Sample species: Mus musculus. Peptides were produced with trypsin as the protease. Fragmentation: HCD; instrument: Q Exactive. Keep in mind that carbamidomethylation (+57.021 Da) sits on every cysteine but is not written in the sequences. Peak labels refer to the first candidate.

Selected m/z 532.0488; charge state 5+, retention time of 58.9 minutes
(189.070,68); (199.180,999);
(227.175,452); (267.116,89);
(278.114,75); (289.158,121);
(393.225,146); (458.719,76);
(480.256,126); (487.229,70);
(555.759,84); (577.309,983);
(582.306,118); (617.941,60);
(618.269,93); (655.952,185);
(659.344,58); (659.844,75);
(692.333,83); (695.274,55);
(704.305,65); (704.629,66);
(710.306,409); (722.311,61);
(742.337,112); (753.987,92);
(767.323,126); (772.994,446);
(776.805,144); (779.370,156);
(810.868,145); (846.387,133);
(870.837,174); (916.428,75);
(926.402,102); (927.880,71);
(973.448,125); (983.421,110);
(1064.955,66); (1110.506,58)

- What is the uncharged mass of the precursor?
  First m/z − 1.00728, then × 5: 2655.208 Da.

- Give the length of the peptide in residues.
  Peptide length = 23 residues.

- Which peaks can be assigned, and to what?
  189.070 → int. GM
199.180 → a2
227.175 → b2
278.114 → int. YN
289.158 → y5^2
393.225 → y3
458.719 → y8^2
480.256 → y4
487.229 → y9^2
555.759 → y10^2
577.309 → y5
617.941 → y16^3
655.952 → y17^3
692.333 → y6
710.306 → y18^3
742.337 → y13^2
753.987 → y19^3
772.994 → y20^3
779.370 → y7
810.868 → y14^2
846.387 → y15^2
916.428 → y8
926.402 → y16^2
973.448 → y9
983.421 → y17^2
1064.955 → y18^2
1110.506 → y10

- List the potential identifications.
  ILIGMYNCAHEMLHGHSDPSFAR - 99%

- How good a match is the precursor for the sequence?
  The error is -2.6 ppm, given a calculated m/z of 532.0502.